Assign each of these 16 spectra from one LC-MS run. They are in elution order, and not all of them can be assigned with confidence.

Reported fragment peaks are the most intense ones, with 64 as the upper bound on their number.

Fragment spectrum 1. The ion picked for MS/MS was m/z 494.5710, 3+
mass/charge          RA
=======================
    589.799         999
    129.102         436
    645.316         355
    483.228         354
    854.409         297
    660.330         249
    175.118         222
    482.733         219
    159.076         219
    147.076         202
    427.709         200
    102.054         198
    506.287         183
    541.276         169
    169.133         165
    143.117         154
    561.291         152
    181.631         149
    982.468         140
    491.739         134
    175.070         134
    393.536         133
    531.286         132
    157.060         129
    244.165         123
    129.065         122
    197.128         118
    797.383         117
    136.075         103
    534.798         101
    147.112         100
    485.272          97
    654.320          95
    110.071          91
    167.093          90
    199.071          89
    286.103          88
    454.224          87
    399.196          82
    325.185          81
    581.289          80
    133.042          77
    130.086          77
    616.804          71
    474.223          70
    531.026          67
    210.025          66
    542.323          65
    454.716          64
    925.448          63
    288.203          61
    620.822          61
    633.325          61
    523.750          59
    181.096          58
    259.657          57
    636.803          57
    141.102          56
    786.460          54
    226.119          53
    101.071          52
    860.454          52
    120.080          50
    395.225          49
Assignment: SSEPVQH(+57.02)EENIR
Probability correct: 75%
Ion assignments:
y9²⁺ 589.799
y10-H2O²⁺ 645.316
y7-NH3²⁺ 483.228
y6 854.409
y5 660.330
y1 175.118
y7-H2O²⁺ 482.733
a2 147.076
y6²⁺ 427.709
immonium E 102.054
y8²⁺ 541.276
int. PV-CO 169.133
y7 982.468
y7²⁺ 491.739
b2 175.070
y9³⁺ 393.536
y4 531.286
b2-H2O 157.060
int. PV 197.128
y10²⁺ 654.320
immonium H 110.071
b3-H2O 286.103
int. PVQ 325.185
y9-NH3²⁺ 581.289
y2 288.203
immonium Q 101.071

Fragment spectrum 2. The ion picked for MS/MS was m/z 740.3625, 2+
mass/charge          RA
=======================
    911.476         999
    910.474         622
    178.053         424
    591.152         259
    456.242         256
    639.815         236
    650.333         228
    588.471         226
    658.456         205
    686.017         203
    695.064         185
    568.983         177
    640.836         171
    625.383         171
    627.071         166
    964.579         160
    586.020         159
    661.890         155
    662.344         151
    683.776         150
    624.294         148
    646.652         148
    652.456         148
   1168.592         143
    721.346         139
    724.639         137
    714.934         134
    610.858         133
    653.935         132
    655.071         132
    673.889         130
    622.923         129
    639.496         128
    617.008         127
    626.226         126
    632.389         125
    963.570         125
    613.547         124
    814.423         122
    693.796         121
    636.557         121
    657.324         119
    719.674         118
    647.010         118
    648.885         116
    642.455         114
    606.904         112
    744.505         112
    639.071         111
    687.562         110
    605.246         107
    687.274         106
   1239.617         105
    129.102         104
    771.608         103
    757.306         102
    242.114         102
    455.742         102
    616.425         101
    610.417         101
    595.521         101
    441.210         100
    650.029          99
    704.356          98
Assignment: (+57.02)-SPAGAEPPSAAAPSGR
Probability correct: 35%
Ion assignments:
y10 910.474
b2 242.114
y10²⁺ 455.742
b5 441.210

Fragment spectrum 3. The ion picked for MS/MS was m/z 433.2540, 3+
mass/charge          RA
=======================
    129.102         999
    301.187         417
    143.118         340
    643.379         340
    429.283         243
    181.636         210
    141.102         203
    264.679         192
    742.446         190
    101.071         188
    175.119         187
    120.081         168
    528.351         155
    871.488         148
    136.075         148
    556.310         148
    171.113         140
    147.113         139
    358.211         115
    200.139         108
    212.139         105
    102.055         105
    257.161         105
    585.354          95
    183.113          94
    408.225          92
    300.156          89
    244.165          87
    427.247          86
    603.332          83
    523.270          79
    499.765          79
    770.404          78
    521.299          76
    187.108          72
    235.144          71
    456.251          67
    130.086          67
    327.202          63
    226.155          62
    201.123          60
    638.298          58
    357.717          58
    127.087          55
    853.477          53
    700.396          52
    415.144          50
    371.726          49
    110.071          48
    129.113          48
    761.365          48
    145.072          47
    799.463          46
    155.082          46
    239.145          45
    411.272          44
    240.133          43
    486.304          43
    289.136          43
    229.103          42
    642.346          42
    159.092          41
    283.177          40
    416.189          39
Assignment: (+57.02)-AKGLEVDVKGPK
Probability correct: 55%
Also possible: AKGLE(+57.02)VDVKGPK (5%)
Same sequence; the site is what is uncertain.
Ion assignments, taking the likeliest candidate:
y1-H2O 129.102
y3 301.187
int. GL-CO 143.118
y6 643.379
y4 429.283
y5²⁺ 264.679
y7 742.446
a1 101.071
b2-H2O²⁺ 120.081
y5 528.351
y8 871.488
b5 556.310
int. GL 171.113
y1 147.113
immonium E 102.055
b2 257.161
y11²⁺ 585.354
int. GLE 300.156
y2 244.165
precursor-H2O³⁺ 427.247
b7 770.404
y10²⁺ 521.299
y1-NH3 130.086
y2-H2O 226.155
int. GP-CO 127.087
y8-H2O 853.477
y7²⁺ 371.726
int. GP 155.082
y4-H2O 411.272
b2-NH3 240.133
y3-H2O 283.177

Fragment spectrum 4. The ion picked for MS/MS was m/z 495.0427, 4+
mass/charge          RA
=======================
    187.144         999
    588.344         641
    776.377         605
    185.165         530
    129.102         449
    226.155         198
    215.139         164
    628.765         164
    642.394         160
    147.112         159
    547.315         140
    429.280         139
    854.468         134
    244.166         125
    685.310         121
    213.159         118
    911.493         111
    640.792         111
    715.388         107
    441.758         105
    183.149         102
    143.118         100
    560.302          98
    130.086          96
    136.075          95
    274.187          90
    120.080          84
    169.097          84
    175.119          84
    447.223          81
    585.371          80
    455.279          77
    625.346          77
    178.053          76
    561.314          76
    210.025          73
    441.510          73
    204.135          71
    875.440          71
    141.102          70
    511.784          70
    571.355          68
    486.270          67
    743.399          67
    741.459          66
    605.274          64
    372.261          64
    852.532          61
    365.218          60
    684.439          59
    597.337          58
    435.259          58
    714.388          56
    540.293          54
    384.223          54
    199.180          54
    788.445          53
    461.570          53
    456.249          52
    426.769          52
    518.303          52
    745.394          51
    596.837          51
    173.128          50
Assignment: TIPITREEKPAVAAAPK(+57.02)K
Probability correct: 15%
Also possible: TIPITRE(+57.02)EKPAVAAAPKK (10%); TIPITREE(+57.02)KPAVAAAPKK (10%)
Same sequence; the site is what is uncertain.
Ion assignments, taking the likeliest candidate:
a2 187.144
y16³⁺ 588.344
y1-H2O 129.102
b2 215.139
y6 642.394
y1 147.112
y3 429.280
y16⁴⁺ 13C 441.758
y1-NH3 130.086
y9²⁺ 455.279
y16⁴⁺ 441.510
y5 571.355
y7 741.459
int. PITRE 597.337
y14³⁺ 518.303

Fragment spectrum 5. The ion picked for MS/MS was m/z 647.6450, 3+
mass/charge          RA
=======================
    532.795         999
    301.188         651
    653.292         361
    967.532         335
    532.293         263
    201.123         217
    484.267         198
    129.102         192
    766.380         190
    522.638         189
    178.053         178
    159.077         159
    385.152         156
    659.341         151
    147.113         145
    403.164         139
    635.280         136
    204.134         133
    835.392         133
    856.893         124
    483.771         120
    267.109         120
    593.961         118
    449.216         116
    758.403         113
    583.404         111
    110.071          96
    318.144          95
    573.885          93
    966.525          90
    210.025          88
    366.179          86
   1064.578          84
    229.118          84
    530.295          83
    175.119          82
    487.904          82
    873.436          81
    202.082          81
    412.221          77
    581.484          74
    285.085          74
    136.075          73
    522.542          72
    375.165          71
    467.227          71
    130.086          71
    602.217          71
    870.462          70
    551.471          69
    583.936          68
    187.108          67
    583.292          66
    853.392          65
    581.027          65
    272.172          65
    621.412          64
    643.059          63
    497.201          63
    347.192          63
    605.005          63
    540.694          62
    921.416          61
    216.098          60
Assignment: HEVTE(+57.02)ISNTDVETQPGK
Probability correct: 75%
Ion assignments:
y3 301.188
b5 653.292
y1-H2O 129.102
b6 766.380
y6 659.341
y1 147.113
b5-H2O 635.280
y2 204.134
b7-H2O 835.392
b2 267.109
b4-H2O 449.216
y7 758.403
immonium H 110.071
b5-H2O²⁺ 318.144
b3 366.179
y5 530.295
y8 873.436
y4-NH3 412.221
b4 467.227
y1-NH3 130.086
y2-NH3 187.108

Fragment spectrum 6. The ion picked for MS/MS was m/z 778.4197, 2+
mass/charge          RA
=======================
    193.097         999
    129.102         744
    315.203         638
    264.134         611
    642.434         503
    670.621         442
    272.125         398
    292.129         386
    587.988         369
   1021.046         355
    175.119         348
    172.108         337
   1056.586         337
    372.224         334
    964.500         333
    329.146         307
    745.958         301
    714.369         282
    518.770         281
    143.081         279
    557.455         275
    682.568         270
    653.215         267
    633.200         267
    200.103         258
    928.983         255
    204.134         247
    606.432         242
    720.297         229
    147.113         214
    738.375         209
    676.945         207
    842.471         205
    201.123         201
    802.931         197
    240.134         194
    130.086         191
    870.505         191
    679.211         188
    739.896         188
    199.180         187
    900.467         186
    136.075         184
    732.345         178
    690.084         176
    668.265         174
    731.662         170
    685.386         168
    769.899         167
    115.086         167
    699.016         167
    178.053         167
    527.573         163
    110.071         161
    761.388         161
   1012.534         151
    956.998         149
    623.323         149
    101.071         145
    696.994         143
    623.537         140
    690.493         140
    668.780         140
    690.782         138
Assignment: AAEVESVK(+57.02)EQLPAK
Probability correct: 65%
Also possible: AAEVESVKE(+57.02)QLPAK (5%)
Same sequence; the site is what is uncertain.
Ion assignments, taking the likeliest candidate:
y1-H2O 129.102
y3 315.203
b3 272.125
b2 143.081
y1 147.113
y2-NH3 201.123
y1-NH3 130.086
y7 870.505
y6 685.386
precursor-NH3²⁺ 769.899
a2 115.086
immonium Q 101.071

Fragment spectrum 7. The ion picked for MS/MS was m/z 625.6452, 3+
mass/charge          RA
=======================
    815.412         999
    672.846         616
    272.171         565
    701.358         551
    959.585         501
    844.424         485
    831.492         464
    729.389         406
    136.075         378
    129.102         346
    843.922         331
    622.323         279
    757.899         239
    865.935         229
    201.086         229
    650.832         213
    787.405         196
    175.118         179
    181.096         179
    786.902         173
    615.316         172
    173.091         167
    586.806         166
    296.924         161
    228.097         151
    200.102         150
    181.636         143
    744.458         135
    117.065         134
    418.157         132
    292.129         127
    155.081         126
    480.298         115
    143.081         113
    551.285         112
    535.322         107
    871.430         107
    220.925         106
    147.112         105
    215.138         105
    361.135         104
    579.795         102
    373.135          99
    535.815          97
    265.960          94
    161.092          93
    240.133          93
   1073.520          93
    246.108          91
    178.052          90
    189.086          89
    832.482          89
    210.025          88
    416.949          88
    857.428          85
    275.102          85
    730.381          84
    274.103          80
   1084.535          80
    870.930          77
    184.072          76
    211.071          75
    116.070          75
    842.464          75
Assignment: (+57.02)-STGDITAAGVTEASREPR
Probability correct: 60%
Also possible: STGD(+57.02)ITAAGVTEASREPR (5%); STGDITAAGVTE(+57.02)ASREPR (5%)
Same sequence; the site is what is uncertain.
Ion assignments, taking the likeliest candidate:
y16²⁺ 815.412
y13²⁺ 672.846
y2 272.171
y7 844.424
y14²⁺ 729.389
y12²⁺ 622.323
y17²⁺ 865.935
y15²⁺ 13C 787.405
y1 175.118
y15²⁺ 786.902
y11²⁺ 586.806
b2-H2O 228.097
int. AAG 200.102
a1 117.065
b4 418.157
y10²⁺ 551.285
b2 246.108
y17-NH3²⁺ 857.428
int. TGD 274.103
y10-NH3 1084.535

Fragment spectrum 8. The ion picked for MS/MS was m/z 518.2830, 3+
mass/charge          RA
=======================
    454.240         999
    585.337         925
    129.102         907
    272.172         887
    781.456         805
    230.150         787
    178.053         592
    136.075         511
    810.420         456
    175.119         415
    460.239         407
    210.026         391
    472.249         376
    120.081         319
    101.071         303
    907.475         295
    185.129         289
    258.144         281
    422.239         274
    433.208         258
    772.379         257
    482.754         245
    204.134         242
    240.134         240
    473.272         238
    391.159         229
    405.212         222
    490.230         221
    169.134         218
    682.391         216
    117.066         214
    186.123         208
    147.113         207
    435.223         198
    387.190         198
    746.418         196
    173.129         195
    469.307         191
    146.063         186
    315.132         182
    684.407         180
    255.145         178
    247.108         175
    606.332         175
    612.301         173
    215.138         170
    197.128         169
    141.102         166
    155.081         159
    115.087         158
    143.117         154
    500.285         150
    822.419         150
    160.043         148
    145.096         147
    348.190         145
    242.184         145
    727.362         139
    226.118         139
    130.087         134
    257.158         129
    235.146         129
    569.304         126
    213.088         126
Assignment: (+57.02)-SLEQKEPVLAEPR
Probability correct: 75%
Ion assignments:
y4-H2O 454.240
y5 585.337
y2 272.172
y7 781.456
a2 230.150
y1 175.119
y4 472.249
immonium Q 101.071
b2 258.144
b6 772.379
b2-H2O 240.134
a1 117.066
b7²⁺ 435.223
b3 387.190
y6 684.407
y2-NH3 255.145

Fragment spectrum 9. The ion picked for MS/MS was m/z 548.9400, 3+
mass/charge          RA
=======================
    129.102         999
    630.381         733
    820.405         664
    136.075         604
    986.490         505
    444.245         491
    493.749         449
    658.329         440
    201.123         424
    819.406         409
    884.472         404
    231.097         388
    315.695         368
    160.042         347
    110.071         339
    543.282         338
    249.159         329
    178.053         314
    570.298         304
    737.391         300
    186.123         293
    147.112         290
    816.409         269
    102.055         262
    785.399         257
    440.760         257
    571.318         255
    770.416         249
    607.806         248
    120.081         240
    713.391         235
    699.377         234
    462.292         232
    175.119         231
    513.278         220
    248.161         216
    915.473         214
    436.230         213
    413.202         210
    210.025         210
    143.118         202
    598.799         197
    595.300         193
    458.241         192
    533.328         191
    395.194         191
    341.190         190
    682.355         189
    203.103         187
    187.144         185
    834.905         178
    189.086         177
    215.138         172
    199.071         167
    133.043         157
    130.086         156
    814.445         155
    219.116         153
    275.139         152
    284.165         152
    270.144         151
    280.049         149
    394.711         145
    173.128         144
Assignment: ESLTEVSETVTQH(+57.02)K
Probability correct: 85%
Ion assignments:
y1-H2O 129.102
y8 986.490
y8²⁺ 493.749
y11²⁺ 658.329
immonium H 110.071
y9²⁺ 543.282
y4 570.298
y1 147.112
a1 102.055
y6 770.416
y10²⁺ 607.806
b4-H2O 413.202
y10-H2O²⁺ 598.799
y2 341.190
a2 189.086
b2-H2O 199.071
y1-NH3 130.086

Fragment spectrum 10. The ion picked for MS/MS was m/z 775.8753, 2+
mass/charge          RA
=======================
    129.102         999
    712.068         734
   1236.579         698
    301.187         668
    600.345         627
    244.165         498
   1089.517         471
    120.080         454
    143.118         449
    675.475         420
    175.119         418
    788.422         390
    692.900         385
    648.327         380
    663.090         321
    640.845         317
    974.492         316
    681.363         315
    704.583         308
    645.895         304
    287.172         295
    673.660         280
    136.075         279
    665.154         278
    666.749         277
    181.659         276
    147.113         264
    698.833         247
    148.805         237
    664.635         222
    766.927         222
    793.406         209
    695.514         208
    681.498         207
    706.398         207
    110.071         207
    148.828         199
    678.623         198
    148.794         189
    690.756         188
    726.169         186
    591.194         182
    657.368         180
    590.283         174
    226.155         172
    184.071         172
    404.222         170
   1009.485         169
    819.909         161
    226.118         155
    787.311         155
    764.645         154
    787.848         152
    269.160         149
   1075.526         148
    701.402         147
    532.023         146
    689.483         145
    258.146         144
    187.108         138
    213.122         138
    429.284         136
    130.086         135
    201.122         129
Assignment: GSGIFDE(+57.02)STPVQTR
Probability correct: 75%
Ion assignments:
y10 1236.579
y5 600.345
y9 1089.517
immonium F 120.080
y1 175.119
y7 788.422
y8 974.492
b3-H2O 184.071
y3 404.222
y6 701.402
int. SGI 258.146

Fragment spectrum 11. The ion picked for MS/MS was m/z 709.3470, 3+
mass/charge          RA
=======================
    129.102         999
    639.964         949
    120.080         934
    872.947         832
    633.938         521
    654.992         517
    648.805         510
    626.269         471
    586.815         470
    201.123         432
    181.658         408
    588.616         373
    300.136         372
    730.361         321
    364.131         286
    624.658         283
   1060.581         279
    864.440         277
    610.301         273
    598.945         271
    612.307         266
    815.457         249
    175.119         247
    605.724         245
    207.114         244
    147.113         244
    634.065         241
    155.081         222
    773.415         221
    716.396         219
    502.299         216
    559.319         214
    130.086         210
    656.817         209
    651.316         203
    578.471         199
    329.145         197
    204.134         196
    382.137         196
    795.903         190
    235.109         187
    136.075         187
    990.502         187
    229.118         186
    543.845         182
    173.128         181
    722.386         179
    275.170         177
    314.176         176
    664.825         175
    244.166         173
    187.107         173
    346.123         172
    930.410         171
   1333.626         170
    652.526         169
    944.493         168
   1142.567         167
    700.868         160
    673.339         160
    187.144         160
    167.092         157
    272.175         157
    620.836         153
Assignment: FSM(+15.99)PGFKGE(+57.02)GAEVDVNLQK
Probability correct: 45%
Also possible: FSM(+15.99)PGFK(+57.02)GEGAEVDVNLQK (20%); FSM(+15.99)PGFKGEGAE(+57.02)VDVNLQK (5%)
Same sequence; the site is what is uncertain.
Ion assignments, taking the likeliest candidate:
y1-H2O 129.102
immonium F 120.080
y16²⁺ 872.947
b3-H2O 364.131
y16-NH3²⁺ 864.440
y7 815.457
a2 207.114
y1 147.113
y6 716.396
y4 502.299
y1-NH3 130.086
int. DVN 329.145
b3 382.137
y14²⁺ 795.903
b2 235.109
y13²⁺ 722.386
y2 275.170
y8 944.493

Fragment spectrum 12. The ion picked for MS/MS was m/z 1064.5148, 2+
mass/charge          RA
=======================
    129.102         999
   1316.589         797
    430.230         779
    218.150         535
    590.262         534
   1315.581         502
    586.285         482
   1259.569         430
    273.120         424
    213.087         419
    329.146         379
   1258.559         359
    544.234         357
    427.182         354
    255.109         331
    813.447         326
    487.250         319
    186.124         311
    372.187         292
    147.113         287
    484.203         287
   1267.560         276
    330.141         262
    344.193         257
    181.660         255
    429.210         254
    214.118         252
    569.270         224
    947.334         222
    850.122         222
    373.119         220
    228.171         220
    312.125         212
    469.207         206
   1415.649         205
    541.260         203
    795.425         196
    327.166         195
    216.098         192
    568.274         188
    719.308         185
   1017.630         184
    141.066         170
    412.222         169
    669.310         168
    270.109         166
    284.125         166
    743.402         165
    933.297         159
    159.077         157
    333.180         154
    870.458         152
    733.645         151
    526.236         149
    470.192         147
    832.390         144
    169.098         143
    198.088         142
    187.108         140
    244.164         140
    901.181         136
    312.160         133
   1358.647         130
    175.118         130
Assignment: GTNVDVKVPD(+57.02)VDLEC(+57.02)PDAK
Probability correct: 35%
Also possible: GTNVDVKVPDVD(+57.02)LEC(+57.02)PDAK (35%)
Same sequence; the site is what is uncertain.
Ion assignments, taking the likeliest candidate:
y1-H2O 129.102
y11 13C 1316.589
y4 430.230
y2 218.150
y5 590.262
y11 1315.581
b6 586.285
b3 273.120
int. NVD 329.146
b3-H2O 255.109
b8 813.447
b4 372.187
y1 147.113
int. PD(+57.02)VD 484.203
a4 344.193
int. C(+57.02)PD 373.119
b5-H2O 469.207
b6-H2O 568.274
y6 719.308
b2-H2O 141.066
y4-H2O 412.222
int. PDA 284.125
b2 159.077
y3 333.180
b5-NH3 470.192
y7 832.390

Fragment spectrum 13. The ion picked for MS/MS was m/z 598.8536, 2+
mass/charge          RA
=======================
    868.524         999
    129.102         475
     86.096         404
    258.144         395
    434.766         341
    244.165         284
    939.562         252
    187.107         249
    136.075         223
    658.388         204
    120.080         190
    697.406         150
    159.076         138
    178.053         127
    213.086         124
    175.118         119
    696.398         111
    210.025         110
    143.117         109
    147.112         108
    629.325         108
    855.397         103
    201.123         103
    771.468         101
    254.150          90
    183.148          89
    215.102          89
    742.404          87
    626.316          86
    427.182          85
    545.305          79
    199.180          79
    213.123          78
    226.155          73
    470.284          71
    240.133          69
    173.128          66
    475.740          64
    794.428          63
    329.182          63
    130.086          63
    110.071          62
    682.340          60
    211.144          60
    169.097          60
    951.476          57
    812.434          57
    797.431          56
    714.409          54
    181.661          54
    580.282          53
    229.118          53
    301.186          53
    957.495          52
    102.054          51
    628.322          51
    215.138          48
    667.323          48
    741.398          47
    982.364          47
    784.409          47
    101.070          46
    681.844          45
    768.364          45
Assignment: TGVAPIID(+57.02)VVR
Probability correct: 70%
Ion assignments:
y7 868.524
immonium L/I 86.096
b3 258.144
y7²⁺ 434.766
y8 939.562
y5 658.388
b2 159.076
y1 175.118
y6 771.468
int. PI-CO 183.148
y4 545.305
y8²⁺ 470.284
b3-H2O 240.133
b4 329.182
int. PI 211.144
int. AP 169.097
a4 301.186

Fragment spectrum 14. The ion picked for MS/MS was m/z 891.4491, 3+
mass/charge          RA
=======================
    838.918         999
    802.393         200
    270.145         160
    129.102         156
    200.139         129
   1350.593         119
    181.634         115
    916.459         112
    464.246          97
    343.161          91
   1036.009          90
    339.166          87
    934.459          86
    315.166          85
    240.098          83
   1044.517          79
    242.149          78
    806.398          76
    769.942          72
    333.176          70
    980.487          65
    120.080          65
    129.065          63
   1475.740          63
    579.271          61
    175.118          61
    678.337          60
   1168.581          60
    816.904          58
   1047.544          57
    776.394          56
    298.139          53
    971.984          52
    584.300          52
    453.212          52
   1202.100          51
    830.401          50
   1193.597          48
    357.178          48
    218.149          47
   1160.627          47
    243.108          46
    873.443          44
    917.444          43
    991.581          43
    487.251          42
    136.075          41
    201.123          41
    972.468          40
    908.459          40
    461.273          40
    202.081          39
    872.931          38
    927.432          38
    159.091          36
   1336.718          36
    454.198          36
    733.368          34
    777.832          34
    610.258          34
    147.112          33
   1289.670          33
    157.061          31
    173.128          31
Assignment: EQQNQVLQTKWELLQQVDTSTR
Probability correct: 90%
Ion assignments:
y4 464.246
y8 934.459
b2-H2O 240.098
y7 806.398
y12 1475.740
y5 579.271
y1 175.118
y6 678.337
y9 1047.544
y10 1160.627
y15-NH3²⁺ 908.459
immonium W 159.091
b5-H2O 610.258
y11 1289.670

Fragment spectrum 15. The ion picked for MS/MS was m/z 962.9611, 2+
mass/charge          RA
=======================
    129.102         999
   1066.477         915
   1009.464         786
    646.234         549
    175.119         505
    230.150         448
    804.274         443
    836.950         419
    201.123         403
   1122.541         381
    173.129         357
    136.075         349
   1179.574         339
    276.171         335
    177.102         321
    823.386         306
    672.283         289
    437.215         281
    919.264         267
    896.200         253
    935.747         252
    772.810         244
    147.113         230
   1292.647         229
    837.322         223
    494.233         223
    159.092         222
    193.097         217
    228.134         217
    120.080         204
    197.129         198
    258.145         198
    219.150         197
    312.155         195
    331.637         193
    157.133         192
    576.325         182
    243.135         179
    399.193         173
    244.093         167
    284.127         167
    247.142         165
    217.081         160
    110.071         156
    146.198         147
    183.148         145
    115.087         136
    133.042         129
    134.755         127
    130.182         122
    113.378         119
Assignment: SLSESELIGE(+57.02)LSADFDR
Probability correct: 30%
Also possible: SLSESE(+57.02)LIGELSADFDR (30%); SLSE(+57.02)SELIGELSADFDR (5%)
Same sequence; the site is what is uncertain.
Ion assignments, taking the likeliest candidate:
y9 1066.477
y8 1009.464
y1 175.119
b2 201.123
a2 173.129
y10 1179.574
y7 823.386
y3 437.215
y11 1292.647
immonium F 120.080
b4-H2O 399.193

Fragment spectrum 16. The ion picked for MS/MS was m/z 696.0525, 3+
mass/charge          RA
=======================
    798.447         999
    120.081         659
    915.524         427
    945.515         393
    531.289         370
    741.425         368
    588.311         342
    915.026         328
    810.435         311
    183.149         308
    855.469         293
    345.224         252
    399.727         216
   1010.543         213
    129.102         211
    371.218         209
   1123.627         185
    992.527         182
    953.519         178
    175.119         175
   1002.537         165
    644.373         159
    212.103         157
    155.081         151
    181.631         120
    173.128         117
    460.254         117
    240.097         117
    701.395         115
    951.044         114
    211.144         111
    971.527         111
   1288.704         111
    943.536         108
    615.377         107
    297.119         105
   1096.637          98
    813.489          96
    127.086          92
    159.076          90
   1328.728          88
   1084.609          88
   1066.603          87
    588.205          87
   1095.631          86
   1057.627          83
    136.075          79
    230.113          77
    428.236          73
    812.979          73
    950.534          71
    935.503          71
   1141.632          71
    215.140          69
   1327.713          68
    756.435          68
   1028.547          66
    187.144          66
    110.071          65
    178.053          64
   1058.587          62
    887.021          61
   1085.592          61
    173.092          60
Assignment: E(+57.02)AGFLRPVTIFGPIADVAR
Probability correct: 60%
Also possible: (+57.02)-EAGFLRPVTIFGPIADVAR (10%)
Same sequence; the site is what is uncertain.
Ion assignments, taking the likeliest candidate:
y8 798.447
immonium F 120.081
y17²⁺ 13C 915.524
y9 945.515
y5 531.289
y7 741.425
y17²⁺ 915.026
int. PI-CO 183.149
y3 345.224
y8²⁺ 399.727
b9-H2O 1010.543
y7²⁺ 371.218
b10-H2O 1123.627
y1 175.119
y6 644.373
int. GP 155.081
y4 460.254
b2-H2O 240.097
int. PI 211.144
b11 1288.704
b3-H2O 297.119
int. GP-CO 127.086
a1 159.076
b12-H2O 13C 1328.728
a2 230.113
y15²⁺ 812.979
b10 1141.632
int. TI 215.140
b12-H2O 1327.713
y14²⁺ 756.435
b9 1028.547
int. TI-CO 187.144

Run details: Sample species: Mus musculus. Conditions of this sample: material: keratinocytes; genotype: Cre-inducible TurboID-MAP3K1 transgenic. Proteolysis was carried out with trypsin. The measurements used Orbitrap Eclipse as the mass spectrometer and HCD for fragmentation.